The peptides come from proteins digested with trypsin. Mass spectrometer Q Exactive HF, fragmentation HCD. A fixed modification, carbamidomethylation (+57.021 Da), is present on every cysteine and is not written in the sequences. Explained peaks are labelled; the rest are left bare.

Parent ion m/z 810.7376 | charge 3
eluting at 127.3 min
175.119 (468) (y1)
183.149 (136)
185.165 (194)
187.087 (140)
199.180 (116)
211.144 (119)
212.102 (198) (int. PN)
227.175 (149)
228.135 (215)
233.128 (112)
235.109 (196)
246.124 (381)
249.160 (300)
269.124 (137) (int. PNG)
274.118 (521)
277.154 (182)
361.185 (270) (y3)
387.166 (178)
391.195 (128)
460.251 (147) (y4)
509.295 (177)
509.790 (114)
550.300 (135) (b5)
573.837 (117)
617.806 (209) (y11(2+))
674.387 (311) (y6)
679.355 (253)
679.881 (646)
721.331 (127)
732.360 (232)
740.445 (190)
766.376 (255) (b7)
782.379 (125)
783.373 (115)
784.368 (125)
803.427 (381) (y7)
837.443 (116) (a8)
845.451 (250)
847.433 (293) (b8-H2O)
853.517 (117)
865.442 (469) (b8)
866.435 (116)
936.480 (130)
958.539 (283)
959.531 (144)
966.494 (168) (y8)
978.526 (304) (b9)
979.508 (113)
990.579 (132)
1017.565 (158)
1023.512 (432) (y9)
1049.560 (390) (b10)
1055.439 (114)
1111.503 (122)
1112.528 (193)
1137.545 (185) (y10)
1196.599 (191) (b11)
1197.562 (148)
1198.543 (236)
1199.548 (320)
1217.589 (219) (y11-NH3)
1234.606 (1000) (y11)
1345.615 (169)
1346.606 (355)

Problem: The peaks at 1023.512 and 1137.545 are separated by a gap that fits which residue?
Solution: The step is 114.033; asparagine (N) has residue mass 114.043 and matches it.

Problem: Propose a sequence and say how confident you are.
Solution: LADLHESVLAM[Oxidation]PNGYETLVGER
Probability: 0.99
Alternative assignments: n/a

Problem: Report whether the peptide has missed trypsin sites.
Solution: No site was missed.